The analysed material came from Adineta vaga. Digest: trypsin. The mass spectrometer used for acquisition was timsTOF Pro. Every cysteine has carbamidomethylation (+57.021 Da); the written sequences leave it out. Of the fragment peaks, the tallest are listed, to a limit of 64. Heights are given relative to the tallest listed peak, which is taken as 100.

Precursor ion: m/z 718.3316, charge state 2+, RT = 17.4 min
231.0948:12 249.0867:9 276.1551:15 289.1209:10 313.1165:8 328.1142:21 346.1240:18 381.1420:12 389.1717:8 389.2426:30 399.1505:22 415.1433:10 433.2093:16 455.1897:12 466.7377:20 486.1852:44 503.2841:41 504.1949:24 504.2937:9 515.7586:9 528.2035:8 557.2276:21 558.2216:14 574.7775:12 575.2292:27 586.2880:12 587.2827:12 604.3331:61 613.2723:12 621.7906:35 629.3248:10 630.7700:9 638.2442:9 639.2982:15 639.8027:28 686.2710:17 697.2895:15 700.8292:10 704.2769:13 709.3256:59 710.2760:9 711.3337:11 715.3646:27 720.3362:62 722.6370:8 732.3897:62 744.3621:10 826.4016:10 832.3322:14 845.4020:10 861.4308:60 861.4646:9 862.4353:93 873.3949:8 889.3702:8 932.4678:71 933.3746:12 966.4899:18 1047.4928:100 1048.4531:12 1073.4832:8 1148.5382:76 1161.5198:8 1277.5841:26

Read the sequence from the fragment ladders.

Precursor at m/z 718.3316 and 2+, hence neutral mass 1434.649 Da.

From a start of water plus a proton (19.018), the y ions read from the C-terminal end:
y2 276.1551: +257.1373 = a gap consistent with E + K, or R + T
y3 389.2426: +113.0875 = L/I
y4 503.2841: +114.0415 = N
y5 604.3331: +101.0490 = T
y6 732.3897: +128.0566 = Q
y7 861.4308: +129.0411 = E
y8 932.4678: +71.0370 = A
y9 1047.4928: +115.0250 = D
y10 1148.5382: +101.0454 = T
y11 1277.5841: +129.0459 = E
From the last y ion up to MH+: 158.07 = a gap consistent with A + S, or G + T

b series | from N-terminus | start H+ (1.007):
b 389.1717: +388.1644 = a gap, not read here
b 504.1949: +115.0232 = D
b 575.2292: +71.0343 = A
b 704.2769: +129.0477 = E
b 832.3322: +128.0553 = Q
b 933.3746: +101.0424 = T

Reading, N- to C-terminus: [158.07 Da]ETDAEQTNL[257.1373 Da] (unresolved stretches are given as masses). Any L could be I.

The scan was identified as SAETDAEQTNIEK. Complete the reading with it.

158.07 = SA (calculated 158.069)
257.1373 = EK (calculated 257.138)
Total: 1434.647 Da calculated, 1434.649 Da from the precursor.

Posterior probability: 99%
Peak identities:
276.1551  y2
328.1142  internal-ETD-H2O
346.1240  internal-ETD
389.1717  b4
389.2426  y3
466.7377  y8²⁺
486.1852  b5-H2O
503.2841  y4
504.1949  b5
557.2276  b6-H2O
574.7775  y10²⁺
575.2292  b6
604.3331  y5
639.2982  y11²⁺
686.2710  b7-H2O
704.2769  b7
709.3256  precursor-H2O²⁺
715.3646  y6-NH3
732.3897  y6
832.3322  b8
861.4308  y7
932.4678  y8
933.3746  b9
1047.4928  y9
1148.5382  y10
1277.5841  y11